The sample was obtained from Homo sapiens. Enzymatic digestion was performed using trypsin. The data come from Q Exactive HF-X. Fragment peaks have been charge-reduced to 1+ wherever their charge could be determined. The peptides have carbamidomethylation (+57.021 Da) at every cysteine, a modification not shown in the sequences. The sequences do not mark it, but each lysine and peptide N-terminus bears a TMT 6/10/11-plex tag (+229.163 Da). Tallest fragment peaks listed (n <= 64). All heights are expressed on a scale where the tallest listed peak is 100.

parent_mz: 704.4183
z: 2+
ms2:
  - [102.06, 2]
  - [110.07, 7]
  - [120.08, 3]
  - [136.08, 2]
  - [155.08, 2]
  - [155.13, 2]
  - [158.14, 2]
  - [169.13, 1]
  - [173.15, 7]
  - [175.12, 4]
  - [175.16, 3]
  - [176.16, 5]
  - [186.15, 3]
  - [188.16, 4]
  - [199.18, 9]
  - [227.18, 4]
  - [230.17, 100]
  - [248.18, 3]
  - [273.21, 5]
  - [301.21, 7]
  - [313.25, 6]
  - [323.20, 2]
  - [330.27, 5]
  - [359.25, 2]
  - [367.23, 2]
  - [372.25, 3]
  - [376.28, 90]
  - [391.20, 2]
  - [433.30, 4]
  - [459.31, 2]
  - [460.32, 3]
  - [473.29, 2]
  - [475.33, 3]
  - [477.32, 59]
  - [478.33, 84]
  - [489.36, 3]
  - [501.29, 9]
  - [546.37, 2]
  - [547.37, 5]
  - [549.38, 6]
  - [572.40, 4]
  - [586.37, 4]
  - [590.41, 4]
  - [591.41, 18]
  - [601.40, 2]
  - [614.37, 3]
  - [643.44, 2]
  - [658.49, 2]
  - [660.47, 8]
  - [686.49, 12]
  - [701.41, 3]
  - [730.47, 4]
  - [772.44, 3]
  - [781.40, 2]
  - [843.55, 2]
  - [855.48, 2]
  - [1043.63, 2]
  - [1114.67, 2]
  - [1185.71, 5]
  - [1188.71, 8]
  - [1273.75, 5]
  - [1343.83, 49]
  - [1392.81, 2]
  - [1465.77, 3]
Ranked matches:
- AAEISAM[Oxidation]LK, probability 0.99
PTMs: oxidation on M7 | Theoretical neutral mass: 1406.8209 Da | From protein: Ribonucleases P/MRP protein subunit POP1 (POP1, Q99575) | Residues: 112-120 | Neutral mass: 1406.822 Da | Residues whose order the peaks leave open: none
Ion assignments: Imm-E = 102.06 | whole tag = 230.17 | a1 = 273.21 | b1 = 301.21 | y1-17 = 359.25 | b2 = 372.25 | y1 = 376.28 | a3 = 473.29 | y2 = 489.36 | b3 = 501.29 | y3-64 = 572.40 | a4 = 586.37 | b4 = 614.37 | y4-64 = 643.44 | b5 = 701.41 | y5-64 = 730.47 | b6 = 772.44 | y6-64 = 843.55 | b7-64 = 855.48 | y8-64 = 1043.63